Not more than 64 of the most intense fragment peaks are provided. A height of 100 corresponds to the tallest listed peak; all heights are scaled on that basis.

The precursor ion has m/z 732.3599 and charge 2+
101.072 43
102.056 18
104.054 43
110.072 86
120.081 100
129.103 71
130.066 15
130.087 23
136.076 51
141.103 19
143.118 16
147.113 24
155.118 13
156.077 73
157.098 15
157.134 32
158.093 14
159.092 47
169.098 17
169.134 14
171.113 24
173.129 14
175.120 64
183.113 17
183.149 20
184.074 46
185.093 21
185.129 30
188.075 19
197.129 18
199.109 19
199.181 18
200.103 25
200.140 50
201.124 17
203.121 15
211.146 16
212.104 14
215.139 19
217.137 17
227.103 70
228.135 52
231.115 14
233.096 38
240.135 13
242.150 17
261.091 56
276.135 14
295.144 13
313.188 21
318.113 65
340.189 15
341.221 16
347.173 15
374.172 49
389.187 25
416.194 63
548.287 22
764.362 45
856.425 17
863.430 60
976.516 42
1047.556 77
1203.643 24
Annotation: 102.056 -> imm(E), 104.054 -> imm(M), 158.093 -> y1-17, 175.120 -> y1, 228.135 -> int. GVA, 233.096 -> a2, 261.091 -> b2, 318.113 -> b3, 341.221 -> int. GVAI, 374.172 -> y6-17(2+), 548.287 -> y4, 764.362 -> y6, 863.430 -> y7, 976.516 -> y8, 1047.556 -> y9, 1203.643 -> y11
Peptide call: MEGVAIVSEMIER
Probability correct: 0.90
Could also be: none found
Modifications: none
Molecular formula: C61H106N16O21S2
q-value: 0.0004
Source protein: Methylenetetrahydrofolate reductase 2 (NCU09545, Q7S2B6)
Residues: 268-280
Protein's organism: Neurospora crassa
Residues the ladder does not order: M1-E2, S8-E9, M10-E12

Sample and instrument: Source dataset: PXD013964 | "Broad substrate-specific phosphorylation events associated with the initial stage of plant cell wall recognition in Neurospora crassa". The biological source of the sample is Neurospora crassa. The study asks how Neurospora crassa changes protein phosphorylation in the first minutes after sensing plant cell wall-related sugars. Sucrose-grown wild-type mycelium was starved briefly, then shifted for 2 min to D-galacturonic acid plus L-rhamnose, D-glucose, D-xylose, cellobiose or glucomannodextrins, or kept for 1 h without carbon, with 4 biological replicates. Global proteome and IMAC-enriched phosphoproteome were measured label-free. The sample: strain: FGSC 2489; genotype: wild type; medium: Vogel's salts, pre-grown on 2% sucrose; treatment: D-galacturonic acid + L-rhamnose; dose: 1 mM each; time: 2 minute. Protease for the digest: trypsin. Instrument of acquisition: Q Exactive.